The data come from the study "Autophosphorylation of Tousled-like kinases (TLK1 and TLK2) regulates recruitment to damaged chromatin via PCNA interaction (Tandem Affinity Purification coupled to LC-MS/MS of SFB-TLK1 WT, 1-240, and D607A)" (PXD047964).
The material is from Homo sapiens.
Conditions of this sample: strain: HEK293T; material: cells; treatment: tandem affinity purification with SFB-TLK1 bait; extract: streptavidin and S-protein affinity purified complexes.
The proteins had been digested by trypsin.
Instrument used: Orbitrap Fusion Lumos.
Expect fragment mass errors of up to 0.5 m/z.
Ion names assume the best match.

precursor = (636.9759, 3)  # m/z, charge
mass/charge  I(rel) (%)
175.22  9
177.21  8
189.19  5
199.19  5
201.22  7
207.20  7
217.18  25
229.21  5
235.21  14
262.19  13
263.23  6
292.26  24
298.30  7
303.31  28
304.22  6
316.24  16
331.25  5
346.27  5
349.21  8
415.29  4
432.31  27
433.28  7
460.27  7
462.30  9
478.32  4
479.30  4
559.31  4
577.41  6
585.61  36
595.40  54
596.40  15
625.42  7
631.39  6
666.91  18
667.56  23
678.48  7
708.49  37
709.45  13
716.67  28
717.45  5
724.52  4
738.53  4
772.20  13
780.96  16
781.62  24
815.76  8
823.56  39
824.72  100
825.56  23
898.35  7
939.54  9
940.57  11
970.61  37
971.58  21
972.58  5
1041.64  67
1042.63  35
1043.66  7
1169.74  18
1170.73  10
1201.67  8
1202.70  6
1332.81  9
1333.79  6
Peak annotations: y1 175.22, b3 262.19, y4(2+) 298.30, y2 303.31, b4-H2O 331.25, b4 349.21, y3-NH3 415.29, y3 432.31, y3 13C 433.28, b5-H2O 460.27, b5 478.32, b6-H2O 559.31, y9(2+) 585.61, y4 595.40, y4 13C 596.40, y10(2+) 666.91, y5 708.49, y5 13C 709.45, y11(2+) 716.67, y12-H2O(2+) 772.20, y12(2+) 780.96, y6 823.56, y13(2+) 824.72, y14(2+) 898.35, b9 939.54, y7 970.61, y7 13C 971.58, y8 1041.64, y8 13C 1042.63, y9 1169.74, y9 13C 1170.73, b11 1201.67, b11 13C 1202.70, y10 1332.81, y10 13C 1333.79
Possible peptides:
1) GGFSEVYKAFDLYEQR [confident]
Mods: none | Formula: C88H125N21O27 | Precursor mass error: +0.3 ppm | Bond coverage: 14 of 15 | Species: Homo sapiens | Stretches of unproven order: none